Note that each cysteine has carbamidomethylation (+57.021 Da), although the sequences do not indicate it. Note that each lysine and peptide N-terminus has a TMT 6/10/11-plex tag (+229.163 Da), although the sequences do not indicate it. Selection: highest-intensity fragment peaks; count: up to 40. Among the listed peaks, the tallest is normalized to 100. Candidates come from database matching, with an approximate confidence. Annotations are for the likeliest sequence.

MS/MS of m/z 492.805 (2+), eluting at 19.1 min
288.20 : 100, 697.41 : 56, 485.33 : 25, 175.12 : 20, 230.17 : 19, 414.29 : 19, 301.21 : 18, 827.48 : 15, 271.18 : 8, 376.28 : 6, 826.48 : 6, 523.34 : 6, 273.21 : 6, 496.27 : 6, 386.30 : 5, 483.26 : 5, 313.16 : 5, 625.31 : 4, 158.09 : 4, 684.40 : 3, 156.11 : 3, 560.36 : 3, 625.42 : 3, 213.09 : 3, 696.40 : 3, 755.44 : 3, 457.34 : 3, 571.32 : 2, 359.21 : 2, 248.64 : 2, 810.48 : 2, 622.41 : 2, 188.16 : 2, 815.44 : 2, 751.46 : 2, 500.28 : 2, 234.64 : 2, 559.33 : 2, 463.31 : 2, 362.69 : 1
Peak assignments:
175.12: y1
288.20: y2
500.28: y4
571.32: y5
684.40: y6
301.21: b1
414.29: b2
485.33: b3
697.41: b5
158.09: y1-NH3
271.18: y2-NH3
483.26: y4-NH3
273.21: a1
386.30: a2
457.34: a3
213.09: internal PD
230.17: cleaved tag
Top candidate: AIAPDLR
Certainty: 0.98
Elemental formula: C41[13C]4H78N11[15N]O12 | Bonds covered: 5 of 6

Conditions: The sample originates from Arabidopsis thaliana. The sample: material: seedling. Cleavage enzyme: trypsin. The peptide ions were fragmented by HCD; the mass spectrometer was Q Exactive.